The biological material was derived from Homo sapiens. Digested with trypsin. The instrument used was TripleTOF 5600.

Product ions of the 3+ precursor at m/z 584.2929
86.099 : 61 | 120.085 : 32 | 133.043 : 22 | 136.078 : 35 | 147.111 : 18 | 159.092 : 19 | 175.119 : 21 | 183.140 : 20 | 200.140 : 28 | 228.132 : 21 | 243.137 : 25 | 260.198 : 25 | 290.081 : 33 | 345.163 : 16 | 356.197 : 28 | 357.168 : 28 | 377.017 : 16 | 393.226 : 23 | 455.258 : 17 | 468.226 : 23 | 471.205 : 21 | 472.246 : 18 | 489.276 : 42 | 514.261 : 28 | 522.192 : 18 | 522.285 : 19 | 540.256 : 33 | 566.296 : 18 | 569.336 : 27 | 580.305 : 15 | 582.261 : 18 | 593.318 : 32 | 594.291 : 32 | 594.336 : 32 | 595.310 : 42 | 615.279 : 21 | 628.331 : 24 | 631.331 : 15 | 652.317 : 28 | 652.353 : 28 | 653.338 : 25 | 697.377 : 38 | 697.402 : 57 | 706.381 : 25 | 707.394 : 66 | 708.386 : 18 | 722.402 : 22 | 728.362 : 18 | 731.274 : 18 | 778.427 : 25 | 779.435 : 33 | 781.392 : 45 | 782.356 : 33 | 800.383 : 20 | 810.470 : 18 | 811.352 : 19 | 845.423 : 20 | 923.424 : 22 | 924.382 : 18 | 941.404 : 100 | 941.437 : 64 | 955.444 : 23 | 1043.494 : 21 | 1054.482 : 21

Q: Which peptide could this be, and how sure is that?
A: VQQVELIC[Carbamidomethyl]EYNDLK - 99%

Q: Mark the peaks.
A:
86.099 imm(L/I)
133.043 imm(C(cam))
136.078 imm(Y)
147.111 y1
200.140 a2
228.132 b2
260.198 y2
356.197 b3
455.258 b4
471.205 y7(2+)
472.246 y4-17
489.276 y4
566.296 b5-18
652.317 y5
697.377 b6
810.470 b7
924.382 y7-17
941.404 y7
1054.482 y8